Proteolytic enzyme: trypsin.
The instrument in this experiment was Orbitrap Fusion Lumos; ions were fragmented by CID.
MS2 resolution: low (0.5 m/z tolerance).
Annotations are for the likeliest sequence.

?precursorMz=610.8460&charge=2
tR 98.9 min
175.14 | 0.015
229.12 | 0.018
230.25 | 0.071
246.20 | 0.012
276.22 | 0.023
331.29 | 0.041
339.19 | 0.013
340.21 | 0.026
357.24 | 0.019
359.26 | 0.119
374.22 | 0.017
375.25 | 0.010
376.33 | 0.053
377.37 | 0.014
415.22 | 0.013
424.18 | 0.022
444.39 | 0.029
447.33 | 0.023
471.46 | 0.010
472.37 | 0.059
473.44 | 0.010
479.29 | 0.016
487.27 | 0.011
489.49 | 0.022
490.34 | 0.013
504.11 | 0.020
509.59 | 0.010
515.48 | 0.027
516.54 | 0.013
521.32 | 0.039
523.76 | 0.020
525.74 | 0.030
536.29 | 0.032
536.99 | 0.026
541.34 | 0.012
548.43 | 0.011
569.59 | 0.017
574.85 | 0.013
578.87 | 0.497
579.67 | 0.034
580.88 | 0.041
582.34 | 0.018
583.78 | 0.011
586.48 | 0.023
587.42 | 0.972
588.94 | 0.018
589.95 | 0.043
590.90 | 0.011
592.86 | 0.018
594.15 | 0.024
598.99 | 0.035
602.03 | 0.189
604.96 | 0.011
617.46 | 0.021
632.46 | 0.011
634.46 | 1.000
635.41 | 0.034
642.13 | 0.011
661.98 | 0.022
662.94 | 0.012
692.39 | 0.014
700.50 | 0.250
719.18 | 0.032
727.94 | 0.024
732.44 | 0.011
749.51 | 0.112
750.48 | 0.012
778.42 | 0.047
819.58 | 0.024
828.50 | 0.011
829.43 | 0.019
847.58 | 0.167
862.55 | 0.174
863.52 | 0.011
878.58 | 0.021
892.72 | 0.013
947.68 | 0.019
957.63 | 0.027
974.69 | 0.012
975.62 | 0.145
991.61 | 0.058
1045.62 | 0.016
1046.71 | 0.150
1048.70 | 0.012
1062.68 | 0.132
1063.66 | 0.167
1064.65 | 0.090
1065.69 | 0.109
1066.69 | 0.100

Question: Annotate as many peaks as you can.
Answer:
| m/z | ion |
|---|---|
| 634.46 | y5 |
| 587.42 | b3 |
| 700.50 | b4 |
| 602.03 | precursor-H2O^2+ |
| 862.55 | y7 |
| 847.58 | b5 |
| 1046.71 | b7 |
| 975.62 | b6 |
| 359.26 | b1 |
| 749.51 | y6 |
| 472.37 | b2 |
| 331.29 | a1 |
| 521.32 | y4 |
| 635.41 | y5 isotope |
| 444.39 | a2 |
| 957.63 | b6-H2O |
| 819.58 | a5 |
| 617.46 | y5-NH3 |
| 750.48 | y6 isotope |
| 863.52 | y7 isotope |
| 473.44 | b2 isotope |

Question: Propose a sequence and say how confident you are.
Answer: {"(tmt)-EIDLFQAR": "very high, 99%"}

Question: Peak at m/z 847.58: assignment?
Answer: What appears at m/z 847.58 is b5, namely the first 5 residues (EIDLF), charge 1+.

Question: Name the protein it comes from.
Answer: TGF-beta-activated kinase 1 and MAP3K7-binding protein 2 (TAB2, Q9NYJ8), residues 612 to 619.